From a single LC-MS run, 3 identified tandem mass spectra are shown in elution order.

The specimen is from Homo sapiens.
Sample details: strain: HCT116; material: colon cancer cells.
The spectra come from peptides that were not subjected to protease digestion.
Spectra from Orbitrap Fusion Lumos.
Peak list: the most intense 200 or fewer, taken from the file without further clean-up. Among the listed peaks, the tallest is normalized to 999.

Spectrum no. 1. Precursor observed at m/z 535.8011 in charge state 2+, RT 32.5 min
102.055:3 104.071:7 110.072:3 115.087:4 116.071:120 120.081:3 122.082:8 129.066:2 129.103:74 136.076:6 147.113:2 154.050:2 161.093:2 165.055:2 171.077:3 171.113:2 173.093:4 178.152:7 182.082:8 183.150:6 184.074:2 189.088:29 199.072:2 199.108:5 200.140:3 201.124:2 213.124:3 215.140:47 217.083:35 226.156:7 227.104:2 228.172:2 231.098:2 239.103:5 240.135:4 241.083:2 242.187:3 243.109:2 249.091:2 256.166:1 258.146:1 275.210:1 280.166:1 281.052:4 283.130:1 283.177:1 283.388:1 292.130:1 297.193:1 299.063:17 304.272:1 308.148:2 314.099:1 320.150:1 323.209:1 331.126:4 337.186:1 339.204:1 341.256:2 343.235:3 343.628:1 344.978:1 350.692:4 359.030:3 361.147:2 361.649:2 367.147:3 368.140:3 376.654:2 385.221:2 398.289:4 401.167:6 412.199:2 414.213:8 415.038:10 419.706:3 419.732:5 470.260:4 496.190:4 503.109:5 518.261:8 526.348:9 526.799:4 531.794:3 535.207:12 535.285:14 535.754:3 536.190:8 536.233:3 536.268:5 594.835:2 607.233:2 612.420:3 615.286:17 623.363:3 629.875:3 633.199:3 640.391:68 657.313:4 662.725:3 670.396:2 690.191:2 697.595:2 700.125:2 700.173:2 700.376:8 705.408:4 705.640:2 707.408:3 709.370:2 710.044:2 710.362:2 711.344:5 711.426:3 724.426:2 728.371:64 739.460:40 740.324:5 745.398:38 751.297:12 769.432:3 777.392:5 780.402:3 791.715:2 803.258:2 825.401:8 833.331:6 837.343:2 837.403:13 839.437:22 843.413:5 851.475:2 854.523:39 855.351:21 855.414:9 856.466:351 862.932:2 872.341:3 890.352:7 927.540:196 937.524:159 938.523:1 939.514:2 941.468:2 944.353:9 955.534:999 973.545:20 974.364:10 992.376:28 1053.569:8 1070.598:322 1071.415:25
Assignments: 116.071 (y1), 215.140 (y2), 343.235 (y3), 612.420 (y5), 854.523 (y7), 217.083 (b2), 331.126 (b3), 615.286 (b5), 308.148 (b5^2), 728.371 (b6), 856.466 (b7), 955.534 (b8), 199.072 (b2-18), 314.099 (b3-17), 710.362 (b6-18), 711.344 (b6-17), 839.437 (b7-17), 419.732 (b7-18^2), 937.524 (b8-18), 189.088 (a2), 700.376 (a6), 927.540 (a8), 526.799 (p-18^2), 1070.598 (p), 228.172 (int KV), 242.187 (int LK), 243.109 (int NQ), 341.256 (int LKV), 398.289 (int RLK), 526.348 (int QRLK), 102.055 (Imm-E), 938.523 (b8-18 iso1)
Leading candidate: SENQRLKVP
Match confidence: 0.99
Looks chimeric with: DTDDRTEGY (2+, m/z 536.22): 182.082 (y1), 239.103 (y2), 740.324 (y6), 833.331 (b7), 855.351 (y7), 890.352 (b8)

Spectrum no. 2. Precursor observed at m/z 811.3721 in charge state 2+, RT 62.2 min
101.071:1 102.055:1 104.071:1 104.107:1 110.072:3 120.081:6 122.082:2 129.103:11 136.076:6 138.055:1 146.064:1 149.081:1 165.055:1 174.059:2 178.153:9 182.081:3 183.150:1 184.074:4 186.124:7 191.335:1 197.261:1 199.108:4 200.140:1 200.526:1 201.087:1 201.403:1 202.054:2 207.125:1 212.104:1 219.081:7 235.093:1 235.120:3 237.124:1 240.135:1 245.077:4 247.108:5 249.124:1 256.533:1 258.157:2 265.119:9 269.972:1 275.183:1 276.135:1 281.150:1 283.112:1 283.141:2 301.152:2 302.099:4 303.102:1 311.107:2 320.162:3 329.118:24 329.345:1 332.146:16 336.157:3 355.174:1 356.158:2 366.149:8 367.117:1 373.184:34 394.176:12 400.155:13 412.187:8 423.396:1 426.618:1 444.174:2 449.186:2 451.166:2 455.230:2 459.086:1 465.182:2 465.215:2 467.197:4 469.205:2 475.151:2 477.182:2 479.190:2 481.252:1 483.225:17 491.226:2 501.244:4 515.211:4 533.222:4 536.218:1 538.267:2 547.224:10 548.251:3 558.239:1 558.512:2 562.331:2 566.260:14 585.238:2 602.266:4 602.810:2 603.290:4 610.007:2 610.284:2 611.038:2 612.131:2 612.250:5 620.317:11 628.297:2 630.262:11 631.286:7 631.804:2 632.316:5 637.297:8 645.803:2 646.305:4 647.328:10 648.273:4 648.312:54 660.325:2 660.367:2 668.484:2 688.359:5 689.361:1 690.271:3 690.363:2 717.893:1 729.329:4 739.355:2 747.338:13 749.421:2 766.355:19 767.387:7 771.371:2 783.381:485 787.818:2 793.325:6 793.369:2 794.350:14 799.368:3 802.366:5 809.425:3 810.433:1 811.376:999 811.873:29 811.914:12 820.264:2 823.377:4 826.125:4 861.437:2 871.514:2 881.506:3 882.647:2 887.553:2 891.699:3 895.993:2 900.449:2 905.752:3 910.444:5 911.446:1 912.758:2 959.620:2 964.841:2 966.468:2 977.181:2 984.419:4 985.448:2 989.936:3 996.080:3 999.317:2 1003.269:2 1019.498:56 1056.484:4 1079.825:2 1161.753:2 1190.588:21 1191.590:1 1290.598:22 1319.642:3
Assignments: 235.093 (y2), 332.146 (y3), 469.205 (y4), 566.260 (y5), 637.297 (y6), 823.377 (y7), 412.187 (y7^2), 1019.498 (y9), 602.810 (y11^2), 1319.642 (y12), 660.325 (y12^2), 174.059 (b1), 475.151 (b4), 799.368 (b7), 985.448 (b8), 1056.484 (b9), 1290.598 (b11), 645.803 (b11^2), 548.251 (y5-18), 501.244 (y9-18^2), 585.238 (b5-18), 146.064 (a1), 771.371 (a7), 802.366 (p-18^2), 811.376 (p^2), 102.055 (Imm-E), 110.072 (Imm-H), 811.873 (p^2 iso1)
Leading candidate: (+42.01)-MEDGKPVWAPHPTD
Match confidence: 0.90

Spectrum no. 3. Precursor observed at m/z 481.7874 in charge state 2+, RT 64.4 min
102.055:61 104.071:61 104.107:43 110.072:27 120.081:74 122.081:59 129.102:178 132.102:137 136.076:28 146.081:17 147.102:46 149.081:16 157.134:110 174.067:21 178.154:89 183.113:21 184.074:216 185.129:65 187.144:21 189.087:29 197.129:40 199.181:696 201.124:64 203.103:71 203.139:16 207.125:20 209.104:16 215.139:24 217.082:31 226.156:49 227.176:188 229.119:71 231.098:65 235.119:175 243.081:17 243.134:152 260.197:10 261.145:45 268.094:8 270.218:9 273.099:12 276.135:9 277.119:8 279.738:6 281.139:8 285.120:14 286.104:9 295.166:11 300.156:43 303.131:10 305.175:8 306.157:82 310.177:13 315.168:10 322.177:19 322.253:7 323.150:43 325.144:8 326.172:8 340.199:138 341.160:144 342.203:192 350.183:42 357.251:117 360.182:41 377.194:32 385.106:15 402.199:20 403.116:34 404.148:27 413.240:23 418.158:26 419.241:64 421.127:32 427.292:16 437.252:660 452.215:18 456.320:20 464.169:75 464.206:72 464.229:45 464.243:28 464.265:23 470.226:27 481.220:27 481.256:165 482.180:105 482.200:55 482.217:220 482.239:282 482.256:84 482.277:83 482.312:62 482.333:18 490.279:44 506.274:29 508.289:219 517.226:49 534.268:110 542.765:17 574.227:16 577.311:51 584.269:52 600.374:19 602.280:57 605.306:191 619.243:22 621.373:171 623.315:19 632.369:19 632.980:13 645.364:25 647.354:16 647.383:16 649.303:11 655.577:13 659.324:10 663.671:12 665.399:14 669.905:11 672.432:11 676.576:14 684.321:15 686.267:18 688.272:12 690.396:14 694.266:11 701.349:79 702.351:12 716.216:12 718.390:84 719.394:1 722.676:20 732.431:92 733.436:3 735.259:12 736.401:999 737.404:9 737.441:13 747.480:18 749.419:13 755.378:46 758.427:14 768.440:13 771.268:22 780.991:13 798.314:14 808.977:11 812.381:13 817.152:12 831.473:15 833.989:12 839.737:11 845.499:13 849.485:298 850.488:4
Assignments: 132.102 (y1), 203.139 (y2), 340.199 (y3), 437.252 (y4), 508.289 (y5), 621.373 (y6), 736.401 (y7), 849.485 (y8), 227.176 (b2), 342.203 (b3), 831.473 (b8), 185.129 (y2-18), 419.241 (y4-18), 718.390 (y7-18), 199.181 (a2), 201.124 (int LD-28), 207.125 (int PH-28), 209.104 (int HA), 229.119 (int LD), 235.119 (int PH), 300.156 (int DIA), 306.157 (int APH), 377.194 (int APHA), 413.240 (int LDIA), 110.072 (Imm-H), 719.394 (y7-18 iso1), 737.404 (y7 iso1), 850.488 (y8 iso1)
Leading candidate: LLDIAPHAI
Match confidence: 0.99